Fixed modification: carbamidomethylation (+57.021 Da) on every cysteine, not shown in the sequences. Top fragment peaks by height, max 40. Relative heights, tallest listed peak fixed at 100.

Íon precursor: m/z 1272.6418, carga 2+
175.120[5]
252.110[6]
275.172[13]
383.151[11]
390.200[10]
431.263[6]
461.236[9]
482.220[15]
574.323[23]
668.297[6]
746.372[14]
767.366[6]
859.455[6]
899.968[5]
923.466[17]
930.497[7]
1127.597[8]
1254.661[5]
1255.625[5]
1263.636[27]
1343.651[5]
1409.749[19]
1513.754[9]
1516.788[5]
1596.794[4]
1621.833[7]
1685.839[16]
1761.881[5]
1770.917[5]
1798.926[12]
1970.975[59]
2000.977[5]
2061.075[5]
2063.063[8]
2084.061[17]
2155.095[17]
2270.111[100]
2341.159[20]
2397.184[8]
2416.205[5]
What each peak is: 275.172 is y3 +AGK | 390.200 is y4 +D | 461.236 is y5 +A | 574.323 is y6 +L | 746.372 is y8 +GD | 859.455 is y9 +L | 930.497 is y10 +A | 1409.749 is y15 | 1621.833 is y17 +PD | 2063.063 is y20 +WVR | 252.110 is b3 +GGH | 383.151 is b4 +M | 482.220 is b5 +V | 668.297 is b6 +W | 767.366 is b7 +V | 923.466 is b8 +R | 1343.651 is b12 | 1513.754 is b14 +GL | 1685.839 is b16 +TA | 1798.926 is b17 +L | 899.968 is b17^2 | 1970.975 is b19 +GD | 2084.061 is b20 +L | 2155.095 is b21 +A | 2270.111 is b22 +D | 2341.159 is b23 +A | 1127.597 is y12-NH3 | 1254.661 is y14-H2O | 1596.794 is b15-H2O | 1770.917 is a17 | 1263.636 is precursor-H2O^2
Match: GGHMVWVRPDHAGLTALGDLADAGK [near certain]
PTMs: none
Molecular formula: C111H174N34O33S
Error: -0.5 ppm
Intensity explained: 91%
Bond coverage: 17 of 24
Organism: Streptomyces rimosus
Neutral mass: 2543.269 Da

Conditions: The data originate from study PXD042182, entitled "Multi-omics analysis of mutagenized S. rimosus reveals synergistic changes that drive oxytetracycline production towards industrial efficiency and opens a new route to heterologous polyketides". The sample originates from Streptomyces rimosus subsp. rimosus. Recorded for this sample: material: cells. Proteins were digested with trypsin. The instrument was Q Exactive HF. Where isotope peaks gave a fragment's charge, it was converted to its singly charged m/z.